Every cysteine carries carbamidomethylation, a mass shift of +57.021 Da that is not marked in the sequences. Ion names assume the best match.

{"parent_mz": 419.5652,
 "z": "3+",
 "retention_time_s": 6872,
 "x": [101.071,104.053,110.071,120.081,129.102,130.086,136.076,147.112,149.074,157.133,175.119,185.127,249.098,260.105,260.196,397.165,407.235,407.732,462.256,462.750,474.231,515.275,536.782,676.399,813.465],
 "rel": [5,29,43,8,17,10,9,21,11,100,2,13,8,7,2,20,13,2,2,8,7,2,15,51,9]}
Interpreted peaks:
101.071	Imm-Q
104.053	Imm-M
110.071	Imm-H
120.081	Imm-F
129.102	y1-18
130.086	y1-17
147.112	y1
157.133	a2
185.127	b2
260.105	MQ internal
260.196	y2
397.165	MQH internal
407.235	y7(2+)
462.256	y8-18(2+)
462.750	y8-17(2+)
536.782	y9(2+)
676.399	y6
813.465	y7
Candidate: ALMQHPAFTLK [0.99]
Chemical formula: C58H93N15O14S
Monoisotopic mass: 1255.6747 Da
Mass error: -0.7 ppm
Organism: Pseudomonas putida

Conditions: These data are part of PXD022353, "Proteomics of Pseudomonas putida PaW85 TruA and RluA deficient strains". Taxon: Pseudomonas putida KT2440. Sample details: strain: PaW85 (KT2440 isogenic); material: whole cells; genotype: wild type; medium: M9 glucose + casamino acids; time: mid-log phase. Protease: trypsin. Data acquired on LTQ Orbitrap XL.